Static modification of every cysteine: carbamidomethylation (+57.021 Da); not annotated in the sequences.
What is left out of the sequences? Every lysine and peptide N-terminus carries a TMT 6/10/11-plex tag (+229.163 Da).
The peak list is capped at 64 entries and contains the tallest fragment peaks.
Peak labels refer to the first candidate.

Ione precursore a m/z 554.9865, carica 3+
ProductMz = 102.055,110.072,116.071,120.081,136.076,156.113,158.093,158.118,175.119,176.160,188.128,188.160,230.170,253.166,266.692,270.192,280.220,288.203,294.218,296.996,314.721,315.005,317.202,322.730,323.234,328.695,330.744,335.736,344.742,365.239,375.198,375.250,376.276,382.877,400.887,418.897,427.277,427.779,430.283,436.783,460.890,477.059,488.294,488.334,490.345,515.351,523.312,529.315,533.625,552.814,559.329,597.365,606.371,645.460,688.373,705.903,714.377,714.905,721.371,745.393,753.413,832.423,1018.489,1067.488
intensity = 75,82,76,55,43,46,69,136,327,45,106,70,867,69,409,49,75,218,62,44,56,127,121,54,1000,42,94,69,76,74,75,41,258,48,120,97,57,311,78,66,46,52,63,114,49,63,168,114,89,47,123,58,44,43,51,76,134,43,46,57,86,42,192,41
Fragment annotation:
- y1 +K, 376.276
- y2^2 +R, 266.692
- y3 +L, 645.460
- y3^2, 323.234
- y7^2, 488.294
- y8^2 +E, 552.814
- b1 +S, 317.202
- b2 +I, 430.283
- b3 +E, 559.329
- b4 +E, 688.373
- b5 +G, 745.393
- b6 +S, 832.423
- b8 +AD, 1018.489
- y2-17, 515.351
- y3-17^2, 314.721
- imm. E, 102.055
- intact tag, 230.170
Proposed peptides: {"SIEEGSADLRK": 0.99}
PTMs: only the fixed ones | Theoretical neutral mass: 1661.9354 Da | Mass error: +1.4 ppm | Matched intensity: 46% | Bond coverage: 9 of 10 | Protein: Rho GTPase-activating protein 22 (Arhgap22, Q8BL80) | Location: 627-637 | Protein's organism: Mus musculus | Neutral mass: 1661.938 Da

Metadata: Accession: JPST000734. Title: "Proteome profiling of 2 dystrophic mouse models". In terms of species, the sample is from Mus musculus. Experimental condition: strain: C57BL/6 background; material: tibialis anterior muscle; health: mixed: healthy and Duchenne muscular dystrophy models; multiplexed genotypes: wild type, mdx, mdx52 (3 mice each); fraction: IEF fraction 58. The protease used was trypsin. Fragmentation: HCD; instrument: Q Exactive.